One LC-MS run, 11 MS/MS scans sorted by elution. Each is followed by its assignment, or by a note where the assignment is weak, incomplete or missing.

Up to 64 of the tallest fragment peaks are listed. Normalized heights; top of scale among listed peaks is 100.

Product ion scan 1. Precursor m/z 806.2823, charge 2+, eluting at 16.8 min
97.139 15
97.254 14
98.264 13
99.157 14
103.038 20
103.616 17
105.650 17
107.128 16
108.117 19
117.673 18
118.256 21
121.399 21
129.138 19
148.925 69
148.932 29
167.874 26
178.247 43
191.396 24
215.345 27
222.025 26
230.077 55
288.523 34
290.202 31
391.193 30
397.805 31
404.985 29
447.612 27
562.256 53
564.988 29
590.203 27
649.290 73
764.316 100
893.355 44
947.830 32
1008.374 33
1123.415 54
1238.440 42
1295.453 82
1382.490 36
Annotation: 391.193 y3 +SER, 562.256 y5 +GN, 649.290 y6 +S, 764.316 y7 +D, 893.355 y8 +E, 1008.374 y9 +D, 1123.415 y10 +D, 1238.440 y11 +D, 1295.453 y12 +G, 1382.490 y13 +S, 230.077 b2 +DN
Candidate: DNSGDDDEDSGNSER
How sure: 99%
Monoisotopic mass: 1610.5564 Da

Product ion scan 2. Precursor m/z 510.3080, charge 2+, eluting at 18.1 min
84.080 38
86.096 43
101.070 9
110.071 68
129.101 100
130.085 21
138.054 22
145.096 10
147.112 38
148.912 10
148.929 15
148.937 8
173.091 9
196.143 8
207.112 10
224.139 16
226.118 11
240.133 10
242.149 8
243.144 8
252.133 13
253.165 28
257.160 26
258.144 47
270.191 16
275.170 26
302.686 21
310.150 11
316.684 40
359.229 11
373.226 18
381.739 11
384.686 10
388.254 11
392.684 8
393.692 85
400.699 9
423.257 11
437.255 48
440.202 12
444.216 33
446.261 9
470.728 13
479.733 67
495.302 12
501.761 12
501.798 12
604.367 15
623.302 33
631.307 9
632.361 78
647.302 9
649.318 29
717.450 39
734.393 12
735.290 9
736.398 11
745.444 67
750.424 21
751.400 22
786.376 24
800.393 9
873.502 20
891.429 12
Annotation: 147.112 y1 +K, 275.170 y2 +Q, 388.254 y3 +I, 750.424 y6 +PQH, 270.191 b2 +LR, 495.302 b4 +PQ, 632.361 b5 +H, 316.684 b5²⁺, 745.444 b6 +I, 373.226 b6²⁺, 873.502 b7 +Q, 437.255 b7²⁺, 129.101 y1-H2O, 130.085 y1-NH3, 257.160 y2-H2O, 258.144 y2-NH3, 253.165 b2-NH3, 604.367 a5, 717.450 a6, 501.798 prec-NH3²⁺, 226.118 internal-PQ, 242.149 internal-IQ, 84.080 imm. K-NH3, 86.096 imm. L/I, 101.070 imm. Q, 110.071 imm. H
Candidate: LRPQHIQK
How sure: 80%

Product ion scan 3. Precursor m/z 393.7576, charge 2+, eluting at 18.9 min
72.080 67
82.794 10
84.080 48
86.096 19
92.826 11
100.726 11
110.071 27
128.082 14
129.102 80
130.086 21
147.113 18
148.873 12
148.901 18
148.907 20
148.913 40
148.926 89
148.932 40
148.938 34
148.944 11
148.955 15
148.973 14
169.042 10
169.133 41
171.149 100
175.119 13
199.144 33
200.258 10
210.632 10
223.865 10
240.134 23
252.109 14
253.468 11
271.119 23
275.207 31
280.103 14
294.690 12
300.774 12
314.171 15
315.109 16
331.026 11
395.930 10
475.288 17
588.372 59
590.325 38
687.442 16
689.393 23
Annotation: 147.113 y1 +K, 275.207 y2 +K, 475.288 y4 +AE, 588.372 y5 +L, 294.690 y5²⁺, 687.442 y6 +V, 199.144 b2 +VV, 129.102 y1-H2O, 130.086 y1-NH3, 171.149 a2, 314.171 internal-LAE, 72.080 imm. V, 84.080 imm. K-NH3, 86.096 imm. L/I
Candidate: VVLAEKK
How sure: 85%
Monoisotopic mass: 785.5011 Da

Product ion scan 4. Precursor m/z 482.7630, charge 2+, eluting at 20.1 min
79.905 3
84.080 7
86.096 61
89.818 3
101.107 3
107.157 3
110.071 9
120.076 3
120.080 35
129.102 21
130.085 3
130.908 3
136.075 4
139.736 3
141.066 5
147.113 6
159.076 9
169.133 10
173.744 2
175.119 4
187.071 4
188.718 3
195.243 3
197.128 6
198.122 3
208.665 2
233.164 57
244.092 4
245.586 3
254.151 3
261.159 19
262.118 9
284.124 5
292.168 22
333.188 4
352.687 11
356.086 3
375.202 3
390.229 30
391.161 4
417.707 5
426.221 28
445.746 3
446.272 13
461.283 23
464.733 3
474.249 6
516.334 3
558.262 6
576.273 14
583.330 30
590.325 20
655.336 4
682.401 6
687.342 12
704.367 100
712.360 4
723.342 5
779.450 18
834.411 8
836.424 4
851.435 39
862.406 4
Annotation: 147.113 y1 +K, 461.283 y4 +ASR, 590.325 y5 +E, 704.367 y6 +N, 352.687 y6²⁺, 851.435 y7 +F, 426.221 y7²⁺, 261.159 b2 +IF, 375.202 b3 +N, 129.102 y1-H2O, 130.085 y1-NH3, 687.342 y6-NH3, 834.411 y7-NH3, 417.707 y7-NH3²⁺, 233.164 a2, 474.249 prec-NH3²⁺, 141.066 internal-AS-H2O, 159.076 internal-AS, 244.092 internal-NE, 262.118 internal-FN, 391.161 internal-FNE, 84.080 imm. K-NH3, 86.096 imm. L/I, 101.107 imm. K, 120.080 imm. F
Candidate: IFNEASRK
How sure: 85%
Monoisotopic mass: 963.5138 Da

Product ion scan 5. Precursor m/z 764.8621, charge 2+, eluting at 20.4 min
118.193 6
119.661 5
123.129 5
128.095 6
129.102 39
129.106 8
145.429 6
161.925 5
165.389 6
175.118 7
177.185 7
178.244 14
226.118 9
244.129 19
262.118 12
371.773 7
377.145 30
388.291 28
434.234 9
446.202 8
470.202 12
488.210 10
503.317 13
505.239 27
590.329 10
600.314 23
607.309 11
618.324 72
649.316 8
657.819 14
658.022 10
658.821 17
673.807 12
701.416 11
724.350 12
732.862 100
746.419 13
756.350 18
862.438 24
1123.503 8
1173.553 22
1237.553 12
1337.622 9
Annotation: 175.118 y1 +R, 434.234 y4 +TSA, 862.438 y9, 505.239 y10²⁺ +M[Oxidation], 1123.503 y12 +GG, 1237.553 y13 +N, 1173.553 y13-CH4SO, 446.202 b4-NH3, 732.862 prec-CH4SO²⁺, 756.350 prec-NH3²⁺
Candidate: KYNGGM[Oxidation]GSNGLTSAR
How sure: 90%
Monoisotopic mass: 1527.7100 Da

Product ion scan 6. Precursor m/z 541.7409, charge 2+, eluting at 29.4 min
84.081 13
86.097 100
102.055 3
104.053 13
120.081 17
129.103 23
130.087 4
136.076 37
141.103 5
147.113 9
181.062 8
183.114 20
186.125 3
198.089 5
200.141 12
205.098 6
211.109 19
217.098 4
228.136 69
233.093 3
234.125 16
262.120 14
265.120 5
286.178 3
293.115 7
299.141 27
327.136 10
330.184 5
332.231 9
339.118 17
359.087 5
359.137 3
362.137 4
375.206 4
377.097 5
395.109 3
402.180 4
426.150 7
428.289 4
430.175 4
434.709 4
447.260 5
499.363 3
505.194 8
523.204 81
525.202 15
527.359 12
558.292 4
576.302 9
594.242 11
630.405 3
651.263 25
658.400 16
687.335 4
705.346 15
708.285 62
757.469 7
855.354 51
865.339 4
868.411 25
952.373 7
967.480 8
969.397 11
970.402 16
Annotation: nothing assigned
Candidate: unidentified
Several fragments fit a peptide of similar m/z: KLSVVMVYEEDGKK (3+), giving 147.113 y1, 332.231 y3, 428.289 b4, 447.260 y4, 527.359 b5, 576.302 y5, 658.400 b6, 705.346 y6, 757.469 b7, 868.411 y7

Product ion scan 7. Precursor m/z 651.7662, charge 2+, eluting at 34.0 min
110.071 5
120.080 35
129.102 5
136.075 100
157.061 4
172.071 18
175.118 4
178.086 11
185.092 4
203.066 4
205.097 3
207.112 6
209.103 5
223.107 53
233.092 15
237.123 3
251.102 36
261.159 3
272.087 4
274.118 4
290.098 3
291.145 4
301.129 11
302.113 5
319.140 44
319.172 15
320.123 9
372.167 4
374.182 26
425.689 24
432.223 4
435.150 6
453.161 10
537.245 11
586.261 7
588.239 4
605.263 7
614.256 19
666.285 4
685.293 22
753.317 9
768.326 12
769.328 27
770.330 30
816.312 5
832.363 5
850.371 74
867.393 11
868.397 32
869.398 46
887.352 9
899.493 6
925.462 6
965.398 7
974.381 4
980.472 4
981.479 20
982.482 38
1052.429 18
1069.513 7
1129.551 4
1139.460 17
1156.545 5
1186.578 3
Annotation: nothing assigned
Candidate: unassigned

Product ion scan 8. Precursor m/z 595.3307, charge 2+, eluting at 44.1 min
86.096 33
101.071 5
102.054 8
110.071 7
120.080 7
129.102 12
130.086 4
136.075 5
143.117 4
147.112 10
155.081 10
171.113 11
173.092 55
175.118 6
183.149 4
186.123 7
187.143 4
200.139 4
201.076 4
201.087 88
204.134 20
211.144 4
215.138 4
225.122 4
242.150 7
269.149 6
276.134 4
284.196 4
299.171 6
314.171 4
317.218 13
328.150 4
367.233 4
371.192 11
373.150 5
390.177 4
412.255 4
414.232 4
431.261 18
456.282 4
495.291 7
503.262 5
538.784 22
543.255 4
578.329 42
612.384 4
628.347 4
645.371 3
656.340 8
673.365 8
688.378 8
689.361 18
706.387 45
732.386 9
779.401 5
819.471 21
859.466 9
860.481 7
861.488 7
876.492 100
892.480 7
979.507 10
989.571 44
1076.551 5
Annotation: 147.112 y1 +K, 495.291 y4 +GYK, 706.387 y6 +NP, 819.471 y7 +I, 876.492 y8 +G, 538.784 y10²⁺ +EA, 314.171 b3 +LEA, 371.192 b4 +G, 129.102 y1-H2O, 130.086 y1-NH3, 689.361 y6-NH3, 859.466 y8-NH3, 225.122 b2-H2O, 215.138 a2, 242.150 internal-AGI, 86.096 imm. L/I, 102.054 imm. E, 136.075 imm. Y
Candidate: LEAGINPGYKK
How sure: 30%
Close rivals: LEAGNIPGYKK - 25%
Two adjacent residues could be the other way round.

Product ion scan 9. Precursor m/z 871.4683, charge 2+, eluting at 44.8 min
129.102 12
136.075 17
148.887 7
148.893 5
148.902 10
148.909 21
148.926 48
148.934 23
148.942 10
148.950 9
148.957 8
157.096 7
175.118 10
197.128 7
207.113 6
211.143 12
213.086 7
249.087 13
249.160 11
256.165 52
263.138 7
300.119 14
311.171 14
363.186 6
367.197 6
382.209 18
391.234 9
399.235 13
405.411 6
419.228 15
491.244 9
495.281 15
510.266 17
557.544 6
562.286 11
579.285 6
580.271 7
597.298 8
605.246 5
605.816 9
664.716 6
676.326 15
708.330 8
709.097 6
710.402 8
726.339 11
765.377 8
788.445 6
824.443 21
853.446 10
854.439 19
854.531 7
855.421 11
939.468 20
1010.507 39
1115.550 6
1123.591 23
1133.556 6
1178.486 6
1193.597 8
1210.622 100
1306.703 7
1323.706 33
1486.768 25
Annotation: nothing assigned
Candidate: unidentified

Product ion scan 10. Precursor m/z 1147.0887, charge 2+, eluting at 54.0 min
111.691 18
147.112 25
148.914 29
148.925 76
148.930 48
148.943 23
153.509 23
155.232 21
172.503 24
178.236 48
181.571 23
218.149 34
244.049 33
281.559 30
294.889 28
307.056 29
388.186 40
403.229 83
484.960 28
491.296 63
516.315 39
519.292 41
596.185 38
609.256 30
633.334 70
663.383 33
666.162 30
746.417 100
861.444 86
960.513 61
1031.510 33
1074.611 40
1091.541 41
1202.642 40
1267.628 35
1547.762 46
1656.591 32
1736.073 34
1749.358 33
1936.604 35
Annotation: nothing assigned
Candidate: no confident match

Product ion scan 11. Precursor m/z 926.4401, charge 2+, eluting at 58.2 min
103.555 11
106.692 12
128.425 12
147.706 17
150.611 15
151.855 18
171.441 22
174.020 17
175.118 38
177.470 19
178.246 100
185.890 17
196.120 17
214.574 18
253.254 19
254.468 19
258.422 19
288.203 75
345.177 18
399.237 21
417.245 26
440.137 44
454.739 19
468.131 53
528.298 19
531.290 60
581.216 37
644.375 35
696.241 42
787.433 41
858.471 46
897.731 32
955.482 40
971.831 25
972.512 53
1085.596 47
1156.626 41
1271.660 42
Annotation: nothing assigned
Candidate: none found

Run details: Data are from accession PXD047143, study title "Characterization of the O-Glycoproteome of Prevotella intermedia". The sample comes from Prevotella intermedia ATCC 25611 = DSM 20706. Conditions of this sample: strain: ATCC 25611. Protein cleavage by trypsin. The spectra were recorded on Orbitrap Fusion Lumos.